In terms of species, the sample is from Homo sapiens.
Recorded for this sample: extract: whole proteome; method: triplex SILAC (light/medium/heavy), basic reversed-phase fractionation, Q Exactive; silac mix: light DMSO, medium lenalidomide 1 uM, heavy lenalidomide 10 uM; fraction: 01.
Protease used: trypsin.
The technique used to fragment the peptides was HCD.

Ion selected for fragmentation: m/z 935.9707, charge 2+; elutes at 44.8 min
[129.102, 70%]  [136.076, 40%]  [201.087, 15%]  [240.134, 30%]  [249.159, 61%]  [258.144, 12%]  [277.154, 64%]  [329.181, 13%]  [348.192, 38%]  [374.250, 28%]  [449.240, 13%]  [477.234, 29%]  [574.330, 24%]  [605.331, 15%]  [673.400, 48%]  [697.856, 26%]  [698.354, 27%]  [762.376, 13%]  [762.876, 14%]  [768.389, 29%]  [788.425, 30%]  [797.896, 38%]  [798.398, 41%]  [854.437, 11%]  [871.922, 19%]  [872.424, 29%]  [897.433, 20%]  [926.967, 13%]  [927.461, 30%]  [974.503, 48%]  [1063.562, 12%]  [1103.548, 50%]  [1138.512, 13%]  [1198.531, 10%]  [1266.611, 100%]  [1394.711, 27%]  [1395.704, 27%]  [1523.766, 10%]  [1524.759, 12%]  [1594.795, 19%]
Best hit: YLAEKYEWDVAEARK
Assignment confidence: 0.99
PTMs: none
Monoisotopic mass: 1869.9261 Da
From protein: Elongation factor 2 (EEF2, P13639)
Protein positions: 634-648
Organism: Homo sapiens
Order not fixed by the main ion series: A11-E12, A13-K15
Ion assignments:
y1-H2O 129.102
Y immonium 136.076
AE internal 201.087
EK-H2O internal 240.134
a2 249.159
EK internal 258.144
b2 277.154
AEK internal 329.181
b3 348.192
y3 374.250
a4 449.240
b4 477.234
y5 574.330
b5 605.331
y6 673.400
y11²⁺ 697.856
y11²⁺ M+1 698.354
y12²⁺ 762.376
y12²⁺ M+1 762.876
b6 768.389
y7 788.425
y13²⁺ 797.896
y13²⁺ M+1 798.398
y14²⁺ 854.437
b7 897.433
parent-H2O²⁺ 926.967
parent-NH3²⁺ 927.461
y8 974.503
y9 1103.548
b9 1198.531
y10 1266.611
y11 1394.711
y11 M+1 1395.704
y13 1594.795